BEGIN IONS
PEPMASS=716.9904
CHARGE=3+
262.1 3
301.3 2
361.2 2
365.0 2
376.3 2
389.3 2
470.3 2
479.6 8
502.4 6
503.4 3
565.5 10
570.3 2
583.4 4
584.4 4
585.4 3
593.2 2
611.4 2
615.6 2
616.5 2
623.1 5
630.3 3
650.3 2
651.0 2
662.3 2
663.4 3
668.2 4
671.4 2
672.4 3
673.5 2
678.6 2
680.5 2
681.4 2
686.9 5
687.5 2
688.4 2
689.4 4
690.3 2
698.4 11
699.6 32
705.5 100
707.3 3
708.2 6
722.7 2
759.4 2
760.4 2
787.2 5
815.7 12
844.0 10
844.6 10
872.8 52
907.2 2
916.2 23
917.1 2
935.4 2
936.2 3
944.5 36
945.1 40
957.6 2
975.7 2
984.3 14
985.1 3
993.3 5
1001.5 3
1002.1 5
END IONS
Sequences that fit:
  FNGSGGGEAQDGDGGDLIFAHK - 99%
Modifications: none
Formula: C91H133N27O34
Monoisotopic mass: 2147.9508 Da
Error: -0.7 ppm
Bonds covered: 8 of 21
Source protein: 3-keto-disaccharide hydrolase (BT_2157, Q8A5T1)
Position in protein: 96-117
Species: Bacteroides thetaiotaomicron
Ions assigned:
b2	262.1
y11 2+	565.5
y13 2+	686.9
b8-H2O	688.4
y16 2+ or b18-H2O 2+	815.7
y17 2+	844.0
y18 2+	872.8
y19 2+	916.2
y20 2+	944.5
y9	957.6
y21 2+	1001.5

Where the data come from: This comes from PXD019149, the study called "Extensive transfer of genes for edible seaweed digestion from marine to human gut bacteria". organism=Bacteroides thetaiotaomicron. Conditions of this sample: strain: 3731. The digestion used trypsin. MS used: LTQ Orbitrap Classic. Fragment tolerance: 0.5 m/z.